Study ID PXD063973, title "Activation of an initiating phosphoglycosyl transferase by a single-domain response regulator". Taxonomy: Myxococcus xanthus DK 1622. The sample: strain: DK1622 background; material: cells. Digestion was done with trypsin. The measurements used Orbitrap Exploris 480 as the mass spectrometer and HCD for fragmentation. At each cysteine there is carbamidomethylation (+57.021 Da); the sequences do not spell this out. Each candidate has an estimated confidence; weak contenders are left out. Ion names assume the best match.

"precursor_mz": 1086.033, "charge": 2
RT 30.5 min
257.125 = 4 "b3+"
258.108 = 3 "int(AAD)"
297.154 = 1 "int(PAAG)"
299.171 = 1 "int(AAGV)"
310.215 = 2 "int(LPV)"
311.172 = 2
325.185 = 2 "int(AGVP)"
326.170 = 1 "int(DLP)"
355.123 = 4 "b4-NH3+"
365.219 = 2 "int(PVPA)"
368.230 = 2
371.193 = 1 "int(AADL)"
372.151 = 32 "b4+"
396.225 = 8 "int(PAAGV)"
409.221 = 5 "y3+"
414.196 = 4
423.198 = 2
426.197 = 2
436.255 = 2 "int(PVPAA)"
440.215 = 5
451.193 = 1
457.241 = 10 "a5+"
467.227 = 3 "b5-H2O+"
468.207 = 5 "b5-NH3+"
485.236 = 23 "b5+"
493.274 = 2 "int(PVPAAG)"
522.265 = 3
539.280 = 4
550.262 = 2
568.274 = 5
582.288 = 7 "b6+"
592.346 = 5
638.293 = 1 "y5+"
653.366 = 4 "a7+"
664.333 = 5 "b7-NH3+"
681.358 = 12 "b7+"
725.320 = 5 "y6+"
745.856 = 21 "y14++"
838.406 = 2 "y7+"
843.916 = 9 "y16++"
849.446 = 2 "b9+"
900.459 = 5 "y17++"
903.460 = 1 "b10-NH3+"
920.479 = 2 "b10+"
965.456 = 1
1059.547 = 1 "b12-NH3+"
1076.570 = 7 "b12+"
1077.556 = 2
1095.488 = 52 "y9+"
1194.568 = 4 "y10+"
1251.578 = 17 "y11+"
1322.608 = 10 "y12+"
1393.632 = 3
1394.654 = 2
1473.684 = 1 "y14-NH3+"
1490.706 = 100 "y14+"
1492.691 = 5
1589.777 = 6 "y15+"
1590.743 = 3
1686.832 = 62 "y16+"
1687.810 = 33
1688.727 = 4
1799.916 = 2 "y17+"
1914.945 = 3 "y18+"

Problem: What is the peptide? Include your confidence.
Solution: NAADLPVPAAGVPCISNDSFR (0.99)

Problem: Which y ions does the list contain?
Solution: y3, y5, y6, y7, y9, y10, y11, y12, y14, y15, y16, y17 and y18.

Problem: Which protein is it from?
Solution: Type IV major pilin protein PilA (pilA, Q59589), residues 101 to 121.

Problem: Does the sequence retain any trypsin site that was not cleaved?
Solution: None present.